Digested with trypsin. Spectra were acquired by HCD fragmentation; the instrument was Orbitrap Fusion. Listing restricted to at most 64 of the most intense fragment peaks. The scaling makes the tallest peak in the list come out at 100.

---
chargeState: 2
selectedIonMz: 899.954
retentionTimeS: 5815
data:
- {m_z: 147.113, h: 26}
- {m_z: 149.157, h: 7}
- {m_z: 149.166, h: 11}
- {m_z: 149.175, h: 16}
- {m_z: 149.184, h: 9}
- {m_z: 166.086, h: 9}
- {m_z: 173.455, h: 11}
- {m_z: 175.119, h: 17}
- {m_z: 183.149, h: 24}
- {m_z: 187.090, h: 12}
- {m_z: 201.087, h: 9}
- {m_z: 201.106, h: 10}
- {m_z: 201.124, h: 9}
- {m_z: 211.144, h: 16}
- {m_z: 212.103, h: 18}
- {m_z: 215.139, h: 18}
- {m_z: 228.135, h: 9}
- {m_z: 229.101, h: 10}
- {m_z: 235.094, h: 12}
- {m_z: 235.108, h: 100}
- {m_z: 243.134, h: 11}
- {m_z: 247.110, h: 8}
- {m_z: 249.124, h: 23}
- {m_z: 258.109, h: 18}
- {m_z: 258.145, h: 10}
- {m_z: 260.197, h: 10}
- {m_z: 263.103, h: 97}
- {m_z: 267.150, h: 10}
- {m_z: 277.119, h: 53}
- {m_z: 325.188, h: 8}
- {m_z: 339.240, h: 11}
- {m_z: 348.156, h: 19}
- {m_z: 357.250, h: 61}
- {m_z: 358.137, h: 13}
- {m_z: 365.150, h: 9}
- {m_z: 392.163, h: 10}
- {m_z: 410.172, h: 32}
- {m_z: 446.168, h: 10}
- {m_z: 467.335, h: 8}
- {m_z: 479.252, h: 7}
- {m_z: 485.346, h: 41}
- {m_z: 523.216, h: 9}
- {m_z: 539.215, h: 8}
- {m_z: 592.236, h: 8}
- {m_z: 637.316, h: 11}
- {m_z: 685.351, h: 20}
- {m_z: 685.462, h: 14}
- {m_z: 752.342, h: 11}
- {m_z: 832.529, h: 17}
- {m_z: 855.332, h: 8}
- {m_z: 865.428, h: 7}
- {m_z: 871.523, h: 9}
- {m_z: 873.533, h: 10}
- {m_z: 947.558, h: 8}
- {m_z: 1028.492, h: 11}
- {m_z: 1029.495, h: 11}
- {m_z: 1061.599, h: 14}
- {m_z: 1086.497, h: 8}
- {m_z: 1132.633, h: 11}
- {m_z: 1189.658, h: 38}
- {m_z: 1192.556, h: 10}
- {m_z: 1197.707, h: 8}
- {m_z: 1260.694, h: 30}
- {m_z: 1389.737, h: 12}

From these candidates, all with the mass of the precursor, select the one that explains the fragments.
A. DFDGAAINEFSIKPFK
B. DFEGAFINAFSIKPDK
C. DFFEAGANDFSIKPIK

The peptide is DFFEAGANDFSIKPIK (C). b and y ion matches: 2 for A, 3 for B and 15 for C.

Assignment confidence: high, 99%
Labelled peaks: 147.11 is y1; 183.15 is internal PI-28; 201.09 is internal EA; 201.12 is internal SI; 211.14 is internal PI; 235.11 is a2; 249.12 is internal FE-28; 258.11 is internal EAG; 260.20 is y2; 263.10 is b2; 277.12 is internal FE; 339.24 is y3-18; 348.16 is internal FEA; 357.25 is y3; 358.14 is internal GAND; 392.16 is b3-18; 410.17 is b3; 467.34 is y4-18; 485.35 is y4; 539.22 is b4; 592.24 is b5-18; 685.46 is y6; 832.53 is y7; 947.56 is y8; 1061.60 is y9; 1132.63 is y10; 1189.66 is y11; 1260.69 is y12; 1389.74 is y13
Likely co-fragmented peptide: MMNPMYYIDSNTSTK (2+), giving 637.32 is y6; 752.34 is y7; 865.43 is y8; 1028.49 is y9